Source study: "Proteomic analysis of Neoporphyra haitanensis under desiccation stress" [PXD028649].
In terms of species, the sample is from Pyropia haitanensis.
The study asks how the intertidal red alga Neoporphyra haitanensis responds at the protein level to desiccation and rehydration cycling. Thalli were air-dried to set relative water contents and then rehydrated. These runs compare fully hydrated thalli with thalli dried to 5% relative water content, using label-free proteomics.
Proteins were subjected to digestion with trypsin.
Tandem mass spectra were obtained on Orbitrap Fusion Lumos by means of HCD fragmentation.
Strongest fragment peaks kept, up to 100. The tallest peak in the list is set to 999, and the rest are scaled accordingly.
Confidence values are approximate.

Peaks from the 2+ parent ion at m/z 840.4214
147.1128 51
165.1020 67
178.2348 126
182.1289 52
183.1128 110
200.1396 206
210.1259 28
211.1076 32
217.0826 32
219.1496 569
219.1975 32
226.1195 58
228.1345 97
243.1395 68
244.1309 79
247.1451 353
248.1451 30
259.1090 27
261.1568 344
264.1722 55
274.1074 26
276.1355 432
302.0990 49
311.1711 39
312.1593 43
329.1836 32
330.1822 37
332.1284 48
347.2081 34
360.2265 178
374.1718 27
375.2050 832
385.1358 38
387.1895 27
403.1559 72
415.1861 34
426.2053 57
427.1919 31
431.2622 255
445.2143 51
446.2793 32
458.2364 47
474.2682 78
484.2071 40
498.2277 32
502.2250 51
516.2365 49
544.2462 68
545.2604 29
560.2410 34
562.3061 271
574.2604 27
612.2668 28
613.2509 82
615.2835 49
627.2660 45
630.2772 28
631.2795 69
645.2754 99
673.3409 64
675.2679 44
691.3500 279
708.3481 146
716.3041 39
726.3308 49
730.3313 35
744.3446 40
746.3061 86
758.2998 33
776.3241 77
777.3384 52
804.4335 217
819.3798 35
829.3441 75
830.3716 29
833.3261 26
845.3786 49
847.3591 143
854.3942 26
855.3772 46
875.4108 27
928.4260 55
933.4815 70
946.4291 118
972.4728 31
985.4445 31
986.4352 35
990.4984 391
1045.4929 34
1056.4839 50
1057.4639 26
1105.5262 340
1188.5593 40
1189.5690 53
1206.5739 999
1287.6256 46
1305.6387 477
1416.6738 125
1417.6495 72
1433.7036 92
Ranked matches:
1) VFQVTDGEIEMAVNK (99%)
PTMs: none
Monoisotopic mass: 1678.8236 Da
Precursor error: +2.8 ppm
Explained intensity: 71%
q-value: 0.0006
Source protein: Uncharacterized protein (I4F81_007518, A0ACC3C4B0)
Precursor neutral mass: 1678.828 Da
Residues the ladder does not order: V1-F2
Marked peaks: 147.1128 y1+, 200.1396 int(QV-CO), 217.0826 int(TD), 219.1496 a2+, 228.1345 int(QV), 244.1309 y2-NH3+, 247.1451 b2+, 261.1568 y2+, 274.1074 int(TDG), 276.1355 int(FQ), 302.0990 int(DGE), 311.1711 int(QVT-H2O), 329.1836 int(QVT), 332.1284 int(EMA), 347.2081 a3+, 360.2265 y3+, 375.2050 b3+, 415.1861 int(DGEI), 431.2622 y4+, 445.2143 int(IEMA), 446.2793 a4+, 458.2364 y8-H2O++, 474.2682 b4+, 562.3061 y5+, 673.3409 y6-H2O+, 691.3500 y6+, 708.3481 y13-H2O++, 804.4335 y7+, 933.4815 y8+, 972.4728 b9-NH3+, 990.4984 y9+, 1105.5262 y10+, 1188.5593 y11-H2O+, 1189.5690 y11-H2O+ 13C, 1206.5739 y11+, 1287.6256 y12-H2O+, 1305.6387 y12+, 1416.6738 y13-NH3+, 1433.7036 y13+